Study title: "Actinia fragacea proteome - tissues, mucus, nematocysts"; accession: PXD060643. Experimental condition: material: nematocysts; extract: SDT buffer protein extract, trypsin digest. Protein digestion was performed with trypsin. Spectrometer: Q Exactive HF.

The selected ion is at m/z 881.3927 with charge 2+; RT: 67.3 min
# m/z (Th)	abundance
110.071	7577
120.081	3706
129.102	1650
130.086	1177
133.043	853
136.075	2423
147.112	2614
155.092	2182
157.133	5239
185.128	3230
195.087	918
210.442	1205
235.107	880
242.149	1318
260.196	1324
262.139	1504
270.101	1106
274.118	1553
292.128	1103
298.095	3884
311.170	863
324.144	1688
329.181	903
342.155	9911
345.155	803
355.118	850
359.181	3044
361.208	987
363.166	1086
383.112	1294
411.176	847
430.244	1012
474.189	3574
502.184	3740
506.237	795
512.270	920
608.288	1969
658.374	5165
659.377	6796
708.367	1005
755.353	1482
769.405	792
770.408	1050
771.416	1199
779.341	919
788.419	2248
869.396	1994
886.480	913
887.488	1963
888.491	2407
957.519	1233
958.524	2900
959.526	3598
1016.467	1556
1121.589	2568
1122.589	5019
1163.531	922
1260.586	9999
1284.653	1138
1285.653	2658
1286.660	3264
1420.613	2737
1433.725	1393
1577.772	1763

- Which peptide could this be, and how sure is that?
  FGHC[Carbamidomethyl]PFFNFGC[Carbamidomethyl]MLK, probability 99%

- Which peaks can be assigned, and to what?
  y10 at 1260.586, b3 at 342.155, imm H at 110.071, b4 at 502.184, imm F at 120.081, a4 at 474.189, y11 at 1420.613, y1 at 147.112, y7 at 869.396, y5 at 608.288, b3-H2O at 324.144, y1-H2O at 129.102, y8 at 1016.467, y6 at 755.353, y2 at 260.196, y1-NH3 at 130.086, y9 at 1163.531, y12²⁺ at 779.341, imm C(cam) at 133.043, int. GHC[Carbamidomethyl] at 355.118, int. PFFN at 506.237

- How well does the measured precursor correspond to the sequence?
  A theoretical m/z of 881.3886 puts the error at +4.7 ppm.

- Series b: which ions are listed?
  b3 and b4.